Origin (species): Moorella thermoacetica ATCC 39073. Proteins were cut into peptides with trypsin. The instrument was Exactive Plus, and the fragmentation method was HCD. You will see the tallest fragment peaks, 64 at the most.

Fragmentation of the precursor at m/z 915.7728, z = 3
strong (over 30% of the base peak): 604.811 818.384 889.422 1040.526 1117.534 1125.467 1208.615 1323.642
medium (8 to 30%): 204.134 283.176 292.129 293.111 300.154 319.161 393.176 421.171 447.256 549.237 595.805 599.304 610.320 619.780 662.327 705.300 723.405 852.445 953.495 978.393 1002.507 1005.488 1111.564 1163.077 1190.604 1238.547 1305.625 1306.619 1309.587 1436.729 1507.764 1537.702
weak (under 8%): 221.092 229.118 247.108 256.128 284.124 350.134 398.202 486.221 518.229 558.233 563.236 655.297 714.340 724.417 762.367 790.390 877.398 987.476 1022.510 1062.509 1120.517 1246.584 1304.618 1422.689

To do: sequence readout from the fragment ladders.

The precursor, m/z 915.7728 with charge state 3+, has neutral mass 2744.297 Da.

We read the y series from the C-terminus, starting from water plus a proton (19.018):
y2 204.134: +185.116 = a gap (could be G + K, in either order)
y3 319.161: +115.027 = D
y4 447.256: +128.095 = K
y5 610.320: +163.064 = Y
y6 723.405: +113.085 = L/I
y7 852.445: +129.040 = E
y8 953.495: +101.050 = T
y9 1040.526: +87.031 = S
y10 1111.564: +71.038 = A
y11 1208.615: +97.051 = P
y12 1323.642: +115.027 = D
y13 1436.729: +113.087 = L/I
y14 1507.764: +71.035 = A
How far from the last y ion to MH+? 1237.54 = a stretch of undetermined residues

b series (read from the N-terminus; start 1.007, a proton):
b(n) 292.129: +291.122 = a gap (could be Q + Y, in either order)
b(n) 421.171: +129.042 = E
b(n) 518.229: +97.058 = P
b(n) 978.393: +460.164 = a stretch of undetermined residues
b(n) 1125.467: +147.074 = F
b(n) 1238.547: +113.080 = L/I
b(n) 1309.587: +71.040 = A
b(n) 1537.702: +228.115 = a gap (could be D + L/I, or E + V, in either order)

These singly charged ions give only part of the sequence: [291.122 Da]EP[460.164 Da]FLALDPASTELYKD[185.116 Da]. L is written for L/I.

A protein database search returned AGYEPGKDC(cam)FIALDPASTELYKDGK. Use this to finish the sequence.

AGY weighs 291.122, for the gap of 291.122.
GKDC(cam) weighs 460.174, for the gap of 460.164.
GK weighs 185.116, for the gap of 185.116.
Total: 2744.300 Da calculated, 2744.297 Da from the precursor.

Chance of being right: 0.99
What each peak is: 1208.615 y11, 604.811 y11^2, 1323.642 y12, 1125.467 b10, 1040.526 y9, 421.171 b4, 292.129 b3, 705.300 int(PGKDC(cam)F), 1537.702 b14, 610.320 y5, 204.134 y2, 1309.587 b12, 1507.764 y14, 293.111 int(YE), 1111.564 y10, 723.405 y6, 393.176 a4, 447.256 y4, 1436.729 y13, 1163.077 y21^2, 319.161 y3, 283.176 int(PGK), 953.495 y8, 1238.547 b11, 852.445 y7, 978.393 b9, 1306.619 y12-17, 662.327 y12^2, 1190.604 y11-18, 595.805 y11-18^2, 300.154 int(ALD), 619.780 b11^2, 1305.625 y12-18, 599.304 int(PASTEL), 563.236 b10^2, 350.134 int(GYE), 558.233 int(PGKDC(cam)), 655.297 b12^2, 256.128 int(PAS), 486.221 int(PASTE), 284.124 int(EPG), 1022.510 y9-18, 518.229 b5, 229.118 int(LD), 221.092 int(GY), 398.202 int(PGKD)